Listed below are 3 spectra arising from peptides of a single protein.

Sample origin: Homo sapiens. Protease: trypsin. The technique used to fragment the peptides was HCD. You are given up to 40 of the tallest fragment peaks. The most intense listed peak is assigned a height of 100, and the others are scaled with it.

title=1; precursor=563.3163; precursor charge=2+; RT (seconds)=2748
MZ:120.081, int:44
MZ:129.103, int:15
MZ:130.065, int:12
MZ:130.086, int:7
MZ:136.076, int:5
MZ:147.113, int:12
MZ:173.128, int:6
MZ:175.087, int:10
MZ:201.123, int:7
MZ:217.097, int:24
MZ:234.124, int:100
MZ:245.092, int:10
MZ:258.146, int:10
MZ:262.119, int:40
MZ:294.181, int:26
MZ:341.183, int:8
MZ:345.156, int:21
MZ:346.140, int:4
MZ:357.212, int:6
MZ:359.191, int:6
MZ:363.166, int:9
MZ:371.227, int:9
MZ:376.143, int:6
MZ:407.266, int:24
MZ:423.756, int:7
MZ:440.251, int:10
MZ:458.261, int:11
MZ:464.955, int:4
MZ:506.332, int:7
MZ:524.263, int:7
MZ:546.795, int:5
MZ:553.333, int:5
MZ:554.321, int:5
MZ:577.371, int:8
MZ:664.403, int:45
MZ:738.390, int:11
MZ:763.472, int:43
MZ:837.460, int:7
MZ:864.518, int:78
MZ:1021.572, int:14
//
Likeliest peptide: NFTVSAVIFK (prob. 0.99)
Assignments: 147.113 (y1) | 294.181 (y2) | 407.266 (y3) | 506.332 (y4) | 577.371 (y5) | 664.403 (y6) | 763.472 (y7) | 864.518 (y8) | 262.119 (b2) | 363.166 (b3) | 129.103 (y1-H2O) | 130.086 (y1-NH3) | 423.756 (y8-H2O++) | 245.092 (b2-NH3) | 345.156 (b3-H2O) | 346.140 (b3-NH3) | 234.124 (a2) | 173.128 (internal-TV-CO) | 201.123 (internal-TV) | 258.146 (internal-VSA) | 357.212 (internal-VSAV) | 359.191 (internal-TVSA) | 371.227 (internal-SAVI) | 120.081 (imm F)

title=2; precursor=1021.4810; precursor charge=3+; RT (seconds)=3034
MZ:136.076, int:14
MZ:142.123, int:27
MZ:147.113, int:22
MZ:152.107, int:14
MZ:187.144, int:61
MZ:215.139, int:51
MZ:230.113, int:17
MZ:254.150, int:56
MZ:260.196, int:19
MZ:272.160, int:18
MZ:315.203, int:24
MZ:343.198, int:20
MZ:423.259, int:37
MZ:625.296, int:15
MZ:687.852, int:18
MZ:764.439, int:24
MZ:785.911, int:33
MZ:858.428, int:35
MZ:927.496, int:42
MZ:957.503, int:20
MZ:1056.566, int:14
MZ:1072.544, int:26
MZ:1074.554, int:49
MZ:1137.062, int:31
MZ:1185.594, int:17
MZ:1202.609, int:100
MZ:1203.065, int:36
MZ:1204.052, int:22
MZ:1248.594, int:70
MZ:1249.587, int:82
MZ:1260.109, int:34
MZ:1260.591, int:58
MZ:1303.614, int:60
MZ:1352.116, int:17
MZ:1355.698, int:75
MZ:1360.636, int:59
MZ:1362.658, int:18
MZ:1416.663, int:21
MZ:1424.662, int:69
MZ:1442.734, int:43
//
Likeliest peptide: LTGANSDMEEEERGDLIQFYNNIYIK (prob. 0.99)
Assignments: 147.113 (y1) | 260.196 (y2) | 423.259 (y3) | 764.439 (y6) | 927.496 (y7) | 1074.554 (y8) | 1202.609 (y9) | 1072.544 (y17++) | 1137.062 (y18++) | 1260.109 (y20++) | 1303.614 (y21++) | 1360.636 (y22++) | 1424.662 (y24++) | 215.139 (b2) | 272.160 (b3) | 343.198 (b4) | 1185.594 (y9-NH3) | 1352.116 (y22-NH3++) | 254.150 (b3-H2O) | 187.144 (a2) | 315.203 (a4) | 230.113 (internal-TGA) | 136.076 (imm Y)

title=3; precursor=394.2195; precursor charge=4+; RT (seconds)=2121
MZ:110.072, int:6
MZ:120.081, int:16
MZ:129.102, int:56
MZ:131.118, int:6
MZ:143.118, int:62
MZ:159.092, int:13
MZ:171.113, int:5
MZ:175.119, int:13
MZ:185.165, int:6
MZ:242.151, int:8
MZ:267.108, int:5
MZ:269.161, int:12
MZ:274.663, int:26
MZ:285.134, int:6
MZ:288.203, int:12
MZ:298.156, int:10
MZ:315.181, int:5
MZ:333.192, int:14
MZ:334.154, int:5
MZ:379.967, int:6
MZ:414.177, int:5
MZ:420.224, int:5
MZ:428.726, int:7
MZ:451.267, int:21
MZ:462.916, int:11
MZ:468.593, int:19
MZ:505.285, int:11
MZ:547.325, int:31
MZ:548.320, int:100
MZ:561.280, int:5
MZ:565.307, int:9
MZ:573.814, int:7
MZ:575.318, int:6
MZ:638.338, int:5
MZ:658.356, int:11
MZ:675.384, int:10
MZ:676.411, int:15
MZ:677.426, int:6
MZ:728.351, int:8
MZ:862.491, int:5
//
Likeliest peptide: GIKEHFWKPYIR (prob. 0.99)
Assignments: 175.119 (y1) | 288.203 (y2) | 451.267 (y3) | 548.320 (y4) | 274.663 (y4++) | 676.411 (y5) | 862.491 (y6) | 505.285 (y7++) | 573.814 (y8++) | 638.338 (y9++) | 468.593 (y10+++) | 379.967 (y11++++) | 171.113 (b2) | 565.307 (b5) | 143.118 (a2) | 267.108 (internal-EH) | 285.134 (internal-HF) | 315.181 (internal-WK) | 334.154 (internal-FW) | 414.177 (internal-EHF) | 110.072 (imm H) | 120.081 (imm F) | 159.092 (imm W)

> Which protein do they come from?
Retinoblastoma-like protein 2 (RBL2, Q08999).

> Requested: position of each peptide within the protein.
NFTVSAVIFK (155-164), GIKEHFWKPYIR (292-303), LTGANSDMEEEERGDLIQFYNNIYIK (990-1015).

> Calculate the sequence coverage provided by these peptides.
48 of 1139 residues, which is 4%.